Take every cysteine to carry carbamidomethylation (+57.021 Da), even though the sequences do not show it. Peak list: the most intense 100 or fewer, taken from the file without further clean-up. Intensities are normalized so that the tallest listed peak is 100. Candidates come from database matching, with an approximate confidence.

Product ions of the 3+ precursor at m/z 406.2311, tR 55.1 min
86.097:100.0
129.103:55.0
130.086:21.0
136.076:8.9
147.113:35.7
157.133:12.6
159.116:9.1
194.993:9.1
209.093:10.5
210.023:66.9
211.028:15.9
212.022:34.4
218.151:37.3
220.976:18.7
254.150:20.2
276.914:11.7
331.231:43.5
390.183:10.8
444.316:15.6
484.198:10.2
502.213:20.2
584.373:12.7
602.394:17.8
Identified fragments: y1 +K 147.113, y2 +A 218.151, y3 +L 331.231, y4 +I 444.316, y6 +GT 602.394, b4 502.213, y1-18 129.103, y1-17 130.086, y6-18 584.373, b4-18 484.198, L/I immonium 86.097
Potential peptides:
1. DKEEIGTILAK	confident
Formula: C53H93N13O19; Monoisotopic mass: 1215.6711 Da; Error: +0.3 ppm; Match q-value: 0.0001; Species: Streptococcus pneumoniae; Observed mass: 1215.671 Da

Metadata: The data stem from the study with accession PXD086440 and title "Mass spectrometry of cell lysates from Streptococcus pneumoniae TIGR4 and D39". Species in the dataset: Streptococcus pneumoniae TIGR4 and Streptococcus pneumoniae D39. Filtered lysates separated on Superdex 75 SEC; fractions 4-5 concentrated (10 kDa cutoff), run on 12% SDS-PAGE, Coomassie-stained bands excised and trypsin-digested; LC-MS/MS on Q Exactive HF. The sample: strain: TIGR4; genotype: wild type; material: cell lysate; extract: size-exclusion fractions 4-5, >10 kDa, SDS-PAGE band. The sample was digested using trypsin. Which instrument? Q Exactive HF.